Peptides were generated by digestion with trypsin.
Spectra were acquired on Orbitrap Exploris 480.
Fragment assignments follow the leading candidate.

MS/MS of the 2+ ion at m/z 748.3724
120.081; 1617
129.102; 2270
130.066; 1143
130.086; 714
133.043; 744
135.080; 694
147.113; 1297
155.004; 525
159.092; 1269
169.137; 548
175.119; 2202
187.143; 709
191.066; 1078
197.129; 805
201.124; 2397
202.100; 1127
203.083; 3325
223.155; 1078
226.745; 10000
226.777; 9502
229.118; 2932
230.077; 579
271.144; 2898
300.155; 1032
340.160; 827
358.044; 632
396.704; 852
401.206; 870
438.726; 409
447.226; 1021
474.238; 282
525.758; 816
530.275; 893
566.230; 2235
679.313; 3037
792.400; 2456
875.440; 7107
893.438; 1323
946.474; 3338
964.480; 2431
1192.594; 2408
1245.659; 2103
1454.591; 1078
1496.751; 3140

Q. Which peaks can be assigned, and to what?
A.
191.066 y2
566.230 b5
679.313 b6
792.400 b7
396.704 b7^2+
893.438 b8
447.226 b8^2+
964.480 b9
1192.594 b11
875.440 b8-H2O
946.474 b9-H2O
530.275 b10-H2O^2+
300.155 int. AID
401.206 int. TAID

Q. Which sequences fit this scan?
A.
  HDNAQLLTAIDLDG [confident, 99%]

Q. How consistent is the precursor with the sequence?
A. Calc. m/z 748.3730, error -0.8 ppm.

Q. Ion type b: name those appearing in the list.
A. b5, b6, b7, b8, b9 and b11.

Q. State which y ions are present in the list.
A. y2.

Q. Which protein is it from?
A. Zinc metalloproteinase-disintegrin-like batroxstatin-1 (C5H5D2, Bothrops atrox), residues 96 to 109; it is shared, with other genes numbering 2.